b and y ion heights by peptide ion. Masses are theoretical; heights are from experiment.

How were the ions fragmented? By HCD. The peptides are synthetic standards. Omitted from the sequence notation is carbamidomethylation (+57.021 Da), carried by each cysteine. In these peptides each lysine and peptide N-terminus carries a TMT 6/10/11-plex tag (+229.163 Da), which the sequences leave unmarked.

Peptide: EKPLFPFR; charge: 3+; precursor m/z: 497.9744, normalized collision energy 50
Mz: 813.52 rel: 2.00 assignment: b3
Mz: 776.45 rel: 17.00 assignment: y6
Mz: 716.47 rel: 4.00 assignment: b2
Mz: 679.39 rel: 5.00 assignment: y5
Mz: 659.40 rel: 3.00 assignment: b7 2+
Mz: 566.31 rel: 12.00 assignment: y4
Mz: 537.34 rel: 3.00 assignment: b5 2+
Mz: 463.81 rel: 32.01 assignment: b4 2+
Mz: 419.24 rel: 29.00 assignment: y3
Mz: 407.27 rel: 22.00 assignment: b3 2+
Mz: 359.21 rel: 50.00 assignment: b1
Mz: 358.74 rel: 64.99 assignment: b2 2+
Mz: 322.19 rel: 6.00 assignment: y2
Mz: 175.12 rel: 100.00 assignment: y1

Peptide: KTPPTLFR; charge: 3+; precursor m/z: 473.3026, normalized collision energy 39
Mz: 983.63 rel: 2.00 assignment: b5
Mz: 831.47 rel: 13.00 assignment: y7
Mz: 730.42 rel: 45.00 assignment: y6
Mz: 688.48 rel: 6.00 assignment: b2
Mz: 633.37 rel: 34.01 assignment: y5
Mz: 622.39 rel: 15.00 assignment: b7 2+
Mz: 587.43 rel: 10.00 assignment: b1
Mz: 548.86 rel: 48.00 assignment: b6 2+
Mz: 536.32 rel: 7.00 assignment: y4
Mz: 492.32 rel: 100.00 assignment: b5 2+
Mz: 441.79 rel: 2.00 assignment: b4 2+
Mz: 435.27 rel: 5.00 assignment: y3
Mz: 393.27 rel: 5.00 assignment: b3 2+
Mz: 365.72 rel: 10.00 assignment: y6 2+
Mz: 344.74 rel: 58.98 assignment: b2 2+
Mz: 322.19 rel: 8.00 assignment: y2
Mz: 317.19 rel: 6.00 assignment: y5 2+
Mz: 294.22 rel: 36.01 assignment: b1 2+
Mz: 175.12 rel: 85.99 assignment: y1

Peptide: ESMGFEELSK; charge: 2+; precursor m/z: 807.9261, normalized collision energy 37
Mz: 1256.64 rel: 27.00 assignment: y9
Mz: 1239.58 rel: 12.00 assignment: b9
Mz: 1169.61 rel: 12.00 assignment: y8
Mz: 1152.54 rel: 24.00 assignment: b8
Mz: 1039.46 rel: 58.01 assignment: b7
Mz: 1038.57 rel: 30.00 assignment: y7
Mz: 981.55 rel: 12.00 assignment: y6
Mz: 910.42 rel: 50.00 assignment: b6
Mz: 834.48 rel: 26.00 assignment: y5
Mz: 781.38 rel: 37.99 assignment: b5
Mz: 705.43 rel: 39.99 assignment: y4
Mz: 634.31 rel: 50.00 assignment: b4
Mz: 577.29 rel: 43.99 assignment: b3
Mz: 576.39 rel: 54.98 assignment: y3
Mz: 463.31 rel: 79.98 assignment: y2
Mz: 446.24 rel: 75.98 assignment: b2
Mz: 376.28 rel: 73.00 assignment: y1
Mz: 359.21 rel: 100.00 assignment: b1